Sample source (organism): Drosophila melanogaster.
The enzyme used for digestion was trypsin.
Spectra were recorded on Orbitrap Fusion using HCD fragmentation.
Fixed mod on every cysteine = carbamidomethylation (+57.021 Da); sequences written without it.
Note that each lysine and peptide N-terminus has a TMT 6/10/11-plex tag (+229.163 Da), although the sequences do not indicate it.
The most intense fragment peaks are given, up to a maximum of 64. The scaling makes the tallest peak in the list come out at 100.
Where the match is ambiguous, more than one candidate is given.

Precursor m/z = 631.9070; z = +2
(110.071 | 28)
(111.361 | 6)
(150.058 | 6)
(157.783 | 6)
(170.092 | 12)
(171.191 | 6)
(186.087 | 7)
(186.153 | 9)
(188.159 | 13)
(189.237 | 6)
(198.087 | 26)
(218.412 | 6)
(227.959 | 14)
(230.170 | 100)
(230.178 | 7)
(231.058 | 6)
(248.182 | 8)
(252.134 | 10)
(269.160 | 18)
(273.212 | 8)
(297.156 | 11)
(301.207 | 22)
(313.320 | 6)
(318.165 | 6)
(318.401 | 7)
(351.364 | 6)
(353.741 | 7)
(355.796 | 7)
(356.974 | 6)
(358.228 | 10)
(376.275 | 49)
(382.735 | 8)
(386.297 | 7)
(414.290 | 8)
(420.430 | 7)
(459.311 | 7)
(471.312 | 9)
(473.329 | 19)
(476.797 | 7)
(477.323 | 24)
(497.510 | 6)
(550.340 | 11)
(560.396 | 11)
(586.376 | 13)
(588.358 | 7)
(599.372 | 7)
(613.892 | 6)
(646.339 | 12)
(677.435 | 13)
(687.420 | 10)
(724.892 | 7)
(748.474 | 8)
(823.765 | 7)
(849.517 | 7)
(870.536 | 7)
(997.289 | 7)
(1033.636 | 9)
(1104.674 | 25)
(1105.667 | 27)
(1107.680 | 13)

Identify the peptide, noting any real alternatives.
#1 ALTATVTK 99%

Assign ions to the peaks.
- whole tag, 230.170
- a1, 273.212
- b1, 301.207
- y1, 376.275
- a2, 386.297
- b2, 414.290
- y2-18, 459.311
- y2, 477.323
- b4, 586.376
- y4, 677.435
- b5, 687.420
- y5, 748.474
- y6, 849.517

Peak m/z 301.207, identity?
The m/z 301.207 peak is b1, meaning the first residue (A), charge 1+.

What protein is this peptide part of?
Kinesin like protein 67a (Klp67A, P91945), residues 701 to 708.

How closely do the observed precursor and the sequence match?
The mass error is -1.3 ppm, as the calculated m/z is 631.9078.